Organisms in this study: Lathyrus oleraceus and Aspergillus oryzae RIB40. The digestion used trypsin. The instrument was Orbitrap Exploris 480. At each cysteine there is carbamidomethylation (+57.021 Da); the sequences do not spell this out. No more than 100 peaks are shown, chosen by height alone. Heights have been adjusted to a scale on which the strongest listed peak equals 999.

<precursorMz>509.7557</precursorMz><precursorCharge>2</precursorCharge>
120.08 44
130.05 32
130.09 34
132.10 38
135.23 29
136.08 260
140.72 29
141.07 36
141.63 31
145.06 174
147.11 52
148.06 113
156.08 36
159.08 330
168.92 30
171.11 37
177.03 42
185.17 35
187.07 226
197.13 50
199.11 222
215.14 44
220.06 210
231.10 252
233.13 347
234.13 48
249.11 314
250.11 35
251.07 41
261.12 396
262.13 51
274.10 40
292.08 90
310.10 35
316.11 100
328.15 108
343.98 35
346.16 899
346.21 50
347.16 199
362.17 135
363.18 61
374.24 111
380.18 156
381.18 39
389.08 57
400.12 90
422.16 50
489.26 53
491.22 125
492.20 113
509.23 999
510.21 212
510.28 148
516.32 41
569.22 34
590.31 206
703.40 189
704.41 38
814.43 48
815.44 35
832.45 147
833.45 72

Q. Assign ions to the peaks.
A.
y1-NH3+	130.09
y1+	147.11
a2+	159.08
b2+	187.07
b3+	316.11
y4+	374.24
y5+	489.26
y6+	590.31
y7+	703.40
y8-H2O+	814.43
y8+	832.45
y8+ iso1	833.45

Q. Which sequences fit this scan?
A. DAELTDAGVK
How sure: 99%

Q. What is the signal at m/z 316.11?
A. m/z 316.11, ion b3+, the first 3 residues (DAE), charge 1+.

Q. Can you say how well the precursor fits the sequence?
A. m/z calculated: 509.7562. Resulting error: -1.0 ppm.

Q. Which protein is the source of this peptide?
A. DNA, SC038 (AO090038000364, Q2U2Q2, Aspergillus oryzae), residues 27 to 36.

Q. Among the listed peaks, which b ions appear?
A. b2 and b3.